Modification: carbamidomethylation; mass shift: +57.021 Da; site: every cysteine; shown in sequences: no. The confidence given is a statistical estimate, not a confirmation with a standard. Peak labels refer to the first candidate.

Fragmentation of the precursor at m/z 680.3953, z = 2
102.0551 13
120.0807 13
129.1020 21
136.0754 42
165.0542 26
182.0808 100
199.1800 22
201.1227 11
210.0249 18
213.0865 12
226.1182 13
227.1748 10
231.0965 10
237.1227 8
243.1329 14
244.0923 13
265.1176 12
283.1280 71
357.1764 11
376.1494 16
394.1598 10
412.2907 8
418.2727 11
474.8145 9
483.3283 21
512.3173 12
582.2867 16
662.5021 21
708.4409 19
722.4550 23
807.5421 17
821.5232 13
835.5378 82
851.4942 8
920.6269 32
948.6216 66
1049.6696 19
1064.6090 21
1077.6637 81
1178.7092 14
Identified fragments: 182.0808 is y1, 835.5378 is b7, 1077.6637 is b9, 283.1280 is y2, 948.6216 is b8, 136.0754 is Imm-Y, 920.6269 is a8, 722.4550 is b6, 199.1800 is a2, 1049.6696 is a9, 807.5421 is a7, 1178.7092 is b10, 243.1329 is internal-LE, 102.0551 is Imm-E, 213.0865 is internal-ET-H2O, 265.1176 is y2-H2O, 512.3173 is b4, 418.2727 is b7++, 227.1748 is b2, 231.0965 is internal-ET, 394.1598 is y3-H2O, 474.8145 is b8++
Sequences that fit:
  ILERPLLIETY, 99%
Modifications: none
Formula: C64H106N14O18
Mass error: -3.6 ppm
Explained intensity: 71%
Backbone bonds with an ion: 7 of 10
From protein: Tumor protein p63-regulated gene 1-like protein (TPRG1L, Q5T0D9)
Residues: 238-248
Precursor neutral mass: 1358.776 Da
Residues whose order the peaks leave open: E3-R4, P5-L6

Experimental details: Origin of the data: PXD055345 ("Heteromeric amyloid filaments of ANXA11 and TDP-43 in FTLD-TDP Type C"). The biological source of the sample is Homo sapiens. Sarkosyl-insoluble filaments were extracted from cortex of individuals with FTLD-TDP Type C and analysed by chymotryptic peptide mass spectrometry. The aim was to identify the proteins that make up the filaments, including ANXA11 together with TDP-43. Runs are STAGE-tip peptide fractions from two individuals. Experimental condition: material: prefrontal cortex, sarkosyl-insoluble filament extract; clinical group: FTLD-TDP type C; extract: sarkosyl-insoluble, chymotrypsin digest; fraction: 1. The proteins had been digested by chymotrypsin. MS2 spectra: HCD, acquired on Q Exactive Plus.